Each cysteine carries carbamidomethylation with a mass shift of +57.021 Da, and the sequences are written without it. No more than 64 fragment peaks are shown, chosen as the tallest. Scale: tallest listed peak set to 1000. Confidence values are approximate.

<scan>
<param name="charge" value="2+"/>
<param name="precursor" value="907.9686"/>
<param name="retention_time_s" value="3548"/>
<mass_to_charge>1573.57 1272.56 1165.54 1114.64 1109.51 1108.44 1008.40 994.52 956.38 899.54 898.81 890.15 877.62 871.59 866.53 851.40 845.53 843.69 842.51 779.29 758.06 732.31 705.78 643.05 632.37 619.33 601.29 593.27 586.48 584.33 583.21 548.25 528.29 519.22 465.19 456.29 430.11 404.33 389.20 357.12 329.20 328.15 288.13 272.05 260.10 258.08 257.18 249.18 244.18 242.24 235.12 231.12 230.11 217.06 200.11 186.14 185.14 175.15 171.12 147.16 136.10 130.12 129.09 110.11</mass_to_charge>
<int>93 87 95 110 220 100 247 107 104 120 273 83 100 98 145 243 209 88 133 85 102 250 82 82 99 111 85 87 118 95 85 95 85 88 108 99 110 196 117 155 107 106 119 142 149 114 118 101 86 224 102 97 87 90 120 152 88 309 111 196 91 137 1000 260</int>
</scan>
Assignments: 175.15 [y1], 404.33 [y4], 619.33 [y6], 732.31 [y7], 845.53 [y8], 1008.40 [y9], 1109.51 [y10], 1272.56 [y11], 1573.57 [y14], 851.40 [y15(2+)], 242.24 [b2], 357.12 [b3], 601.29 [y6-H2O], 329.20 [a3], 779.29 [a7], 898.81 [precursor-H2O(2+)], 136.10 [immonium Y]
Best candidate: IKN[+0.9840]GEYTYIINTTAGR
Confidence: high
Monoisotopic mass: 1813.9210 Da; Precursor error: +0.9 ppm; Matched intensity: 33%; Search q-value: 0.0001; Precursor neutral mass: 1813.923 Da; Residues whose order the peaks leave open: G4-E5, N11-T12, T13-G15

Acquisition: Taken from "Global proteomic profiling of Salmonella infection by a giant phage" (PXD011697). Sample source (organism): Salmonella phage SPN3US. The sample: material: cells; medium: M9CA medium with glucose. The sample was digested using trypsin. Acquisition instrument: Orbitrap Fusion Lumos. Expect fragment mass errors of up to 0.5 m/z.